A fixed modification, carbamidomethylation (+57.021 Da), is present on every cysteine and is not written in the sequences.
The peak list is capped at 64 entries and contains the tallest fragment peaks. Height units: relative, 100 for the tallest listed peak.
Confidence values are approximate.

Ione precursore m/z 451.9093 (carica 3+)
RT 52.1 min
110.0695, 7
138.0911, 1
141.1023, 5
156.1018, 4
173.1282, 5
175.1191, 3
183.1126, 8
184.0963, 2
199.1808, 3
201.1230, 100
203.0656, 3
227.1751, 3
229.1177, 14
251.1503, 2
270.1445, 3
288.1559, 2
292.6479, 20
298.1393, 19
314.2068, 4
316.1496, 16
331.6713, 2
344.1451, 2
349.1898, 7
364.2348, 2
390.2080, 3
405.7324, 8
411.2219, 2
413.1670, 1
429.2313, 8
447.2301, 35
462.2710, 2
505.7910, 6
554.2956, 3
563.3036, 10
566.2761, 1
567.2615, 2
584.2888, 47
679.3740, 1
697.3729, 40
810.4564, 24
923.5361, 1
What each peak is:
m/z 175.1191: y1 +R
m/z 390.2080: y4 +GAS
m/z 447.2301: y5 +G
m/z 584.2888: y6 +H
m/z 292.6479: y6++
m/z 697.3729: y7 +L
m/z 349.1898: y7++
m/z 810.4564: y8 +I
m/z 405.7324: y8++
m/z 923.5361: y9 +I
m/z 462.2710: y9++
m/z 505.7910: y10++ +S
m/z 563.3036: y11++ +D
m/z 229.1177: b2 +DL
m/z 344.1451: b3 +D
m/z 566.2761: y6-H2O
m/z 567.2615: y6-NH3
m/z 554.2956: y11-H2O++
m/z 413.1670: b4-H2O
m/z 201.1230: a2
m/z 316.1496: a3
m/z 199.1808: int. II-CO
m/z 203.0656: int. DS
m/z 227.1751: int. II
m/z 251.1503: int. LH
m/z 314.2068: int. SII
m/z 364.2348: int. ILH
m/z 429.2313: int. LDSI
m/z 110.0695: H immonium
Peptide: DLDSIILHGGASR
P(correct): 99%
Modified residues: none | Molecular formula: C57H96N18O20 | Theoretical neutral mass: 1352.7048 Da | Precursor error: +0.9 ppm | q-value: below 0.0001 | Source protein: Uncharacterized protein (SMACR_08187, A0A8S8ZLK3) | Taxon: Sordaria macrospora

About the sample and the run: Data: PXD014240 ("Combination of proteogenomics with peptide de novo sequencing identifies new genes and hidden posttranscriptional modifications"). Taxonomy: Sordaria macrospora. The sample: strain: R19027 (wild type); genotype: wild type; genome: PRJNA391581; material: mycelium; time: 7 days; medium: BMM liquid medium; method: trypsin digestion, pH 8. The proteins underwent trypsin digestion.